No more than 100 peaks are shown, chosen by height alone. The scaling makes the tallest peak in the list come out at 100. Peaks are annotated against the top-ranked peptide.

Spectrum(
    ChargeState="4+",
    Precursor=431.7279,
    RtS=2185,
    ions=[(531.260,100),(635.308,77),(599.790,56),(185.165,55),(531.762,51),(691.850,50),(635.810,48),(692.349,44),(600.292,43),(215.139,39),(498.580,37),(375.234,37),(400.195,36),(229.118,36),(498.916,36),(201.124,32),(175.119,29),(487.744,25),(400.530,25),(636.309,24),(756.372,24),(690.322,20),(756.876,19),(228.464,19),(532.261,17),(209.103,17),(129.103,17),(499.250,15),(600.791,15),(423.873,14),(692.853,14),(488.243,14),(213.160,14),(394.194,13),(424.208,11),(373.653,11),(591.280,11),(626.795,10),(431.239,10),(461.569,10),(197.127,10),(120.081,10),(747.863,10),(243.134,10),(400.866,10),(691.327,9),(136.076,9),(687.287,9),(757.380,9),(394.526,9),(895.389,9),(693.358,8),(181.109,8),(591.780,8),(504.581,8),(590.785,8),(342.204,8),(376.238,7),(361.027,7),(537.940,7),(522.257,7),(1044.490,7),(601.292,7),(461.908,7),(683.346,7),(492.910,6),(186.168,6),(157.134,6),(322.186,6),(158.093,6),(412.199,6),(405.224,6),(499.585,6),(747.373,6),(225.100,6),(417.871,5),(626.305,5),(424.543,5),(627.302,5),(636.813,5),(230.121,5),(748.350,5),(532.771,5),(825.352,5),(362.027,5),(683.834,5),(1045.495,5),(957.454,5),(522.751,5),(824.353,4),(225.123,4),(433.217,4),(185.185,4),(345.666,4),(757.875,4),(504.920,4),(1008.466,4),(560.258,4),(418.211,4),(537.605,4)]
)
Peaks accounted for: 175.119: y(1), 375.234: y(3), 690.322: y(6), 345.666: y(6) 2+, 487.744: y(9) 2+, 531.260: y(10) 2+, 599.790: y(11) 2+, 400.195: y(11) 3+, 635.308: y(12) 2+, 423.873: y(12) 3+, 691.850: y(13) 2+, 461.569: y(13) 3+, 756.372: y(14) 2+, 504.581: y(14) 3+, 537.605: y(15) 3+, 213.160: b(2), 342.204: b(3), 158.093: y(1)-NH3, 957.454: y(9)-NH3, 1044.490: y(10)-NH3, 522.257: y(10)-H2O 2+, 522.751: y(10)-NH3 2+, 590.785: y(11)-H2O 2+, 591.280: y(11)-NH3 2+, 626.305: y(12)-H2O 2+, 626.795: y(12)-NH3 2+, 747.373: y(14)-H2O 2+, 747.863: y(14)-NH3 2+, 185.165: a(2), 181.109: internal-AH-CO, 201.124: internal-IS, 209.103: internal-AH, 215.139: internal-EL-CO, 225.100: internal-HS, 225.123: internal-EL-H2O, 229.118: internal-VE, 243.134: internal-EL, 322.186: internal-LAH, 186.168: a(2) M+1, 230.121: internal-VE M+1, 376.238: y(3) M+1, 400.530: y(11) 3+ M+1, 400.866: y(11) 3+ M+2, 424.208: y(12) 3+ M+1, 424.543: y(12) 3+ M+2, 488.243: y(9) 2+ M+1, 504.920: y(14) 3+ M+1, 531.762: y(10) 2+ M+1, 532.261: y(10) 2+ M+2, 591.780: y(11)-NH3 2+ M+1, 600.292: y(11) 2+ M+1, 600.791: y(11) 2+ M+2, 601.292: y(11) 2+ M+3, 627.302: y(12)-NH3 2+ M+1, 635.810: y(12) 2+ M+1, 636.309: y(12) 2+ M+2, 636.813: y(12) 2+ M+3, 691.327: y(6) M+1, 692.349: y(13) 2+ M+1, 692.853: y(13) 2+ M+2, 693.358: y(13) 2+ M+3, 756.876: y(14) 2+ M+1, 757.380: y(14) 2+ M+2, 757.875: y(14) 2+ M+3, 1045.495: y(10)-NH3 M+1
Ranking:
1. IVELAHSGARPCDISR (99%)
PTMs: none; Chemical formula: C72H122N24O23S; Monoisotopic mass: 1722.8835 Da; Precursor mass error: -0.6 ppm; Protein: Paired box protein Pax-6 (PAX6, P26367); Location: 29-44; Order not shown by the fragments: G8-R10, P11-D13, I14-S15

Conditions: This sample is of Homo sapiens origin. The sample: strain: HEK-293T; material: nuclear extract; extract: mNeonGreen-Trap immunoprecipitation. Digested with trypsin. MS instrument: Orbitrap Exploris 480 | fragmentation: HCD.